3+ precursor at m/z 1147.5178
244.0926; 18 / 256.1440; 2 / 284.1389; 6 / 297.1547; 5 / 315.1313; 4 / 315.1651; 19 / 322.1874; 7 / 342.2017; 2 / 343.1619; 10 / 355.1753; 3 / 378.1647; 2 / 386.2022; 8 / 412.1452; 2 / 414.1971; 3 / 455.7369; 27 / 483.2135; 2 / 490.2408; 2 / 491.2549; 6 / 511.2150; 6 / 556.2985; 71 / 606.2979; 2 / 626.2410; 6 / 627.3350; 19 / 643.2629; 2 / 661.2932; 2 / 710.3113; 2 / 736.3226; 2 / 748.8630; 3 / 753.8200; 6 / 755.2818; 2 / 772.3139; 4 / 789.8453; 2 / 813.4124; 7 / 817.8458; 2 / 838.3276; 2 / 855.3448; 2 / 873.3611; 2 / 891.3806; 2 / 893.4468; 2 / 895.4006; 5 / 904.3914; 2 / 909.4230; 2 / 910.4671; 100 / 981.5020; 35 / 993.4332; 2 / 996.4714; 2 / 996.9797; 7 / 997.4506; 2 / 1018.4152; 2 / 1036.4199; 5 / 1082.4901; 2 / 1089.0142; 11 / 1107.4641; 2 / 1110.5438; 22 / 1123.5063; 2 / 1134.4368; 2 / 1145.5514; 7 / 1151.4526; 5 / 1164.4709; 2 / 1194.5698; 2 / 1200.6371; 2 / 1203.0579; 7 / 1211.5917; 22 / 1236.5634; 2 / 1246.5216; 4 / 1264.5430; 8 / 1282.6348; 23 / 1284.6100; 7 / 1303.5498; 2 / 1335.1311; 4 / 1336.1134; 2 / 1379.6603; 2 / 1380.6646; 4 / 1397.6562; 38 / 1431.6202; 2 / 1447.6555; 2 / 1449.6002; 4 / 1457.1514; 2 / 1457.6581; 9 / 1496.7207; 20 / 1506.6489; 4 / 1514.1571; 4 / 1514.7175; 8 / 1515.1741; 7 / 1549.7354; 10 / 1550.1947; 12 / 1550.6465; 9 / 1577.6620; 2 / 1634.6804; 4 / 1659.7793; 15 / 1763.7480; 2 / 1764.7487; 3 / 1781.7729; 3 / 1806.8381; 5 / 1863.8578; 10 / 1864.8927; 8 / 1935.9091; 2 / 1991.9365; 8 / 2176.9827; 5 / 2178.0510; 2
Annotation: y2 +FR at 322.1874; y4 +PH at 556.2985; y5 +A at 627.3350; y6 +W at 813.4124; y7 +P at 910.4671; y7(2+) at 455.7369; y8 +A at 981.5020; y8(2+) at 491.2549; y9 +E at 1110.5438; y10 +T at 1211.5917; y10(2+) at 606.2979; y11 +A at 1282.6348; y12 +D at 1397.6562; y13 +V at 1496.7207; y13(2+) at 748.8630; y14 +Y at 1659.7793; y15 +F at 1806.8381; y16 +G at 1863.8578; y18 +GA at 1991.9365; y18(2+) at 996.4714; y20 +GQ at 2176.9827; y20(2+) at 1089.0142; y21(2+) +L at 1145.5514; y22(2+) +D at 1203.0579; y23(2+) +Y at 1284.6100; y24(2+) +T at 1335.1311; y26(2+) +DE at 1457.1514; y27(2+) +N at 1514.1571; b3 +GEG at 244.0926; b4 +V at 343.1619; b5 +A at 414.1971; b7 +ND at 643.2629; b8 +E at 772.3139; b9 +T at 873.3611; b10 +Y at 1036.4199; b11 +D at 1151.4526; b12 +L at 1264.5430; b14 +GQ at 1449.6002; b15 +G at 1506.6489; b16 +A at 1577.6620; b17 +G at 1634.6804; b18 +F at 1781.7729; y7-NH3 at 893.4468; y10-NH3 at 1194.5698; y12-H2O at 1379.6603; b6-NH3 at 511.2150; b7-NH3 at 626.2410; b8-NH3 at 755.2818; b9-H2O at 855.3448; b10-H2O at 1018.4152; b11-NH3 at 1134.4368; b12-H2O at 1246.5216; b13-H2O at 1303.5498; b14-H2O at 1431.6202; b18-H2O at 1763.7480; b18-NH3 at 1764.7487; a4 at 315.1651; a5 at 386.2022; int. PW-CO at 256.1440; int. PW at 284.1389; int. APW at 355.1753; int. YVD at 378.1647
Best hit: GEGVANDETYDLGQGAGFYVDATEAPWAPHFR
Match confidence: 0.99
Modifications: none
Elemental formula: C154H214N40O51
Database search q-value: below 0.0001
Order not shown by the fragments: G1-G3, G13-Q14, P29-H30, F31-R32

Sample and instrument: The sample material stems from Paracoccus denitrificans SD1. Recorded for this sample: material: cells. For digestion, trypsin was used. These are HCD spectra acquired on Orbitrap Exploris 480.